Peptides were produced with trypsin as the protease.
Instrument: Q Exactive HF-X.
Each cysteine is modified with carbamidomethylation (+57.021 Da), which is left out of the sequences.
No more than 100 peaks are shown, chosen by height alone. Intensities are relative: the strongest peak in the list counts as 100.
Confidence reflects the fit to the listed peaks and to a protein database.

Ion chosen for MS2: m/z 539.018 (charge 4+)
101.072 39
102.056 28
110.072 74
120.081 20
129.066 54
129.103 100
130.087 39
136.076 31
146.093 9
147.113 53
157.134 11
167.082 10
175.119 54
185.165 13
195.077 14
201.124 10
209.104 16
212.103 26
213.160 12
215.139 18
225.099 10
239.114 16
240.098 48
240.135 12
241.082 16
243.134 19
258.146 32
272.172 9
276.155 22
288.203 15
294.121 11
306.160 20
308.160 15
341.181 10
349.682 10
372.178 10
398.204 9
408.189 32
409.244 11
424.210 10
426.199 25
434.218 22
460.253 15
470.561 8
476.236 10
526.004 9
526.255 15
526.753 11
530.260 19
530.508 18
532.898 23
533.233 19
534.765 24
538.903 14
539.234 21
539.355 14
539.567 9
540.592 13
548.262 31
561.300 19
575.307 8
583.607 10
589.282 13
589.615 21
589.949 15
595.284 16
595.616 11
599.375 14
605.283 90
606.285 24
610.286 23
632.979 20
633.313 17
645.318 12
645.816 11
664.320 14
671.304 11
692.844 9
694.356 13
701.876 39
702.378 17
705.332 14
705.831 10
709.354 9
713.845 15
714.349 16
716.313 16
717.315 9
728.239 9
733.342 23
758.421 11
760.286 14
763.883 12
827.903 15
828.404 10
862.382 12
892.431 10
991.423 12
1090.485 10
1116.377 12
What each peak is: 175.119 (y1+ +R); 306.160 (y2+ +M); 434.218 (y3+ +Q); 548.262 (y4+ +N); 605.283 (y5+ +G); 733.342 (y6+ +Q); 862.382 (y7+ +E); 991.423 (y8+ +E); 1090.485 (y9+ +V); 645.318 (y11++ +AK); 713.845 (y12++ +H); 476.236 (y12+++); 827.903 (y14++ +EV); 892.431 (y15++ +E); 595.284 (y15+++); 632.979 (y16+++ +L); 716.313 (y6-NH3+); 705.332 (y12-NH3++); 239.114 (b2-H2O+); 240.098 (b2-NH3+); 610.286 (b5-H2O+); 709.354 (b6-H2O+); 101.072 (a1+); 534.765 (prec-NH3++++); 372.178 (internal LEE); 102.056 (E immonium); 110.072 (H immonium); 595.616 (y15+++ M+1); 606.285 (y5+ M+1); 633.313 (y16+++ M+1); 645.816 (y11++ M+1); 705.831 (y12-NH3++ M+1); 714.349 (y12++ M+1); 717.315 (y6-NH3+ M+1); 828.404 (y14++ M+1)
Candidates, best first:
1. QQLEEVHAKVEEQGNQMR [99%]
Theoretical neutral mass: 2152.0331 Da
Intensity explained: 40%
Backbone bonds with an ion: 14 of 17
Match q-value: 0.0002